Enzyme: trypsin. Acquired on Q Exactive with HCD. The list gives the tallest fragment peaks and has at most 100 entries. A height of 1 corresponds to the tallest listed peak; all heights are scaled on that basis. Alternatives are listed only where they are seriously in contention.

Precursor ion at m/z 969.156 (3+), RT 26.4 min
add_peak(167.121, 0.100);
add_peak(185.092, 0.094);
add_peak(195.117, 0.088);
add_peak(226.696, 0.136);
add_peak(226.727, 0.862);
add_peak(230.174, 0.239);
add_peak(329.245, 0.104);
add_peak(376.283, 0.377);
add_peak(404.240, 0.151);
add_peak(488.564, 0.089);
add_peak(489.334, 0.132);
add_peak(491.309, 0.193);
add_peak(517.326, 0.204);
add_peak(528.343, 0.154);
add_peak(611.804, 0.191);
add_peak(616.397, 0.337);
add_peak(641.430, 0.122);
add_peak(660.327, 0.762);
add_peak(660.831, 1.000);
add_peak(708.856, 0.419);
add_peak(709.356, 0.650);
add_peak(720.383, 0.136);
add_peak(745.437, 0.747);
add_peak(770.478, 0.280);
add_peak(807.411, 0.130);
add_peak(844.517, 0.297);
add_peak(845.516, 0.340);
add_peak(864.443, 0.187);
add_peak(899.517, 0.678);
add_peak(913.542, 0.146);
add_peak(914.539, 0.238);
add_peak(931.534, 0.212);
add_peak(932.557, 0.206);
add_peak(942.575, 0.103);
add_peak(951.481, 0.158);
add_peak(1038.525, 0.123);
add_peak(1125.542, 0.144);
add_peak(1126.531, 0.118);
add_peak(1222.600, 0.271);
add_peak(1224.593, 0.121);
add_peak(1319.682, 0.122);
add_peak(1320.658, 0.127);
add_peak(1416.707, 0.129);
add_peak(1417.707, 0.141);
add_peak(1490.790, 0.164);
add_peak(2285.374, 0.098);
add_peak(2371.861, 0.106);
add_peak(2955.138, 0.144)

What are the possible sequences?
1) [+229.1629]-SSLVEVSIGGESDPPPSSSGSGGDDK[+229.1629] | 0.99

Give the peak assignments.
* 167.12 = int PP-28
* 185.09 = int PS
* 195.12 = int PP
* 230.17 = cleaved tag
* 376.28 = y1
* 404.24 = b2
* 489.33 = a3
* 491.31 = y2
* 517.33 = b3
* 611.80 = y11^2
* 616.40 = b4
* 660.33 = y12^2
* 660.83 = y12^2 isotope
* 708.86 = y13^2
* 709.36 = y13^2 isotope
* 720.38 = y5
* 745.44 = b5
* 807.41 = y6
* 844.52 = b6
* 864.44 = y7
* 913.54 = b7-18
* 931.53 = b7
* 951.48 = y8
* 1038.53 = y9
* 1125.54 = y10
* 1126.53 = y10 isotope
* 1222.60 = y11
* 1416.71 = y13
* 1417.71 = y13 isotope

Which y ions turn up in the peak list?
y1, y2, y5, y6, y7, y8, y9, y10, y11, y12 and y13.